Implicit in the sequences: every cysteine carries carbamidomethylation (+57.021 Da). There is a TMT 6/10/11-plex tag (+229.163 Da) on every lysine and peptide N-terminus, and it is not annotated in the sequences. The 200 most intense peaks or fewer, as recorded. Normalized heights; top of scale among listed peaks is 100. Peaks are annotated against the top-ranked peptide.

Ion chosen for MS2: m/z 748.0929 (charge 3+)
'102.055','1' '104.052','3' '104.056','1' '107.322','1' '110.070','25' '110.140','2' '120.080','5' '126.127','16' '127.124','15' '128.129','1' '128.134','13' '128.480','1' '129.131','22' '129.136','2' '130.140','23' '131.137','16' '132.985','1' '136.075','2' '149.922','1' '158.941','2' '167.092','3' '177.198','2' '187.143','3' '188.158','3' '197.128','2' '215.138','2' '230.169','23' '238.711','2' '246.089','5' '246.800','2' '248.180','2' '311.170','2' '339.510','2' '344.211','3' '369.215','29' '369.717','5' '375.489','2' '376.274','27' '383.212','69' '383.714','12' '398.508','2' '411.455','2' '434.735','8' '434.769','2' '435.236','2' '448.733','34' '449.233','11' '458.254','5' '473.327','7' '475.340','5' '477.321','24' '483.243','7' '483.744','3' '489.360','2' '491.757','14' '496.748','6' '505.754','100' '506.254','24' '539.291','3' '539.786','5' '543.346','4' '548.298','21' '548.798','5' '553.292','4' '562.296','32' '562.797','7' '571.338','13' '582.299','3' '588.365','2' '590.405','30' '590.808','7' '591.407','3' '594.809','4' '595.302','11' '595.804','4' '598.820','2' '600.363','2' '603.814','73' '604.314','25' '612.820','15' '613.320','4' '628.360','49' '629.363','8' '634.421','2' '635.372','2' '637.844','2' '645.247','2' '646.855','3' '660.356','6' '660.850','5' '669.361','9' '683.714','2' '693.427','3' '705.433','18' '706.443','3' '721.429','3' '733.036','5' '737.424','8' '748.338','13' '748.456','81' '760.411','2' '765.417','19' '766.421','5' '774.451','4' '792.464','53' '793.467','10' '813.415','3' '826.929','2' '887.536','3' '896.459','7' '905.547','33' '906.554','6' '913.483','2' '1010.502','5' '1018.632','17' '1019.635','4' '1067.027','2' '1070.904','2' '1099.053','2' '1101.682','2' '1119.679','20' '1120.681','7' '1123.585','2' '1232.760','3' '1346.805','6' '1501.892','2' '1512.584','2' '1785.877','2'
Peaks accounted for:
- imm M, 104.052
- imm H, 110.070
- reporter, 126.127
- reporter, 127.124
- reporter, 128.129
- reporter, 128.134
- reporter, 129.131
- reporter, 129.136
- reporter, 130.140
- reporter, 131.137
- internal IT-28, 187.143
- internal IT-18, 197.128
- internal IT, 215.138
- cleaved tag, 230.169
- internal MN, 246.089
- b1, 344.211
- y1, 376.274
- b6^2, 383.212
- b6^2+i, 383.714
- b7^2, 448.733
- b7^2+i, 449.233
- b3, 458.254
- y2, 477.321
- b8-18^2, 496.748
- b8^2, 505.754
- b8^2+i, 506.254
- a4, 543.346
- b9-18^2, 553.292
- b9^2, 562.296
- b9^2+i, 562.797
- b4, 571.338
- y3, 590.405
- y3+i, 591.407
- a5, 600.363
- b10-18^2, 603.814
- b10-18^2+i, 604.314
- b10^2, 612.820
- b10^2+i, 613.320
- b5, 628.360
- b5+i, 629.363
- b11-18^2, 660.356
- b11^2, 669.361
- y4, 705.433
- y4+i, 706.443
- a6, 737.424
- b13-18^2, 760.411
- b6, 765.417
- b6+i, 766.421
- y5-18, 774.451
- y5, 792.464
- y5+i, 793.467
- b14^2, 826.929
- y6-18, 887.536
- b7, 896.459
- y6, 905.547
- y6+i, 906.554
- b8, 1010.502
- y7, 1018.632
- y7+i, 1019.635
- y8, 1119.679
- y8+i, 1120.681
- b9, 1123.585
- y9, 1232.760
- y10, 1346.805
Putative peptide: NGGLGHMNITLLSDLTK (confident)
Mods: only the fixed ones | Monoisotopic mass: 2241.2557 Da | Intensity explained: 75% | Cleavages seen: 15 of 16 | Protein: Thioredoxin-dependent peroxide reductase, mitochondrial (PRDX3, A0ABI7WRS3) | Residues whose order the peaks leave open: none

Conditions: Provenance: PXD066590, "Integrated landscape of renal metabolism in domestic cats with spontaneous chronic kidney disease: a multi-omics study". Sample: Felis catus. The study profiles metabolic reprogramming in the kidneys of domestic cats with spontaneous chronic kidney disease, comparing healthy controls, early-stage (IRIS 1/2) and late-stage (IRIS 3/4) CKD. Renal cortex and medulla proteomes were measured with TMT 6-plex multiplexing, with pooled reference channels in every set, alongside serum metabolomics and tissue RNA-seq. The proteins had been digested by trypsin. The experiment used Orbitrap Fusion Lumos as its mass spectrometer.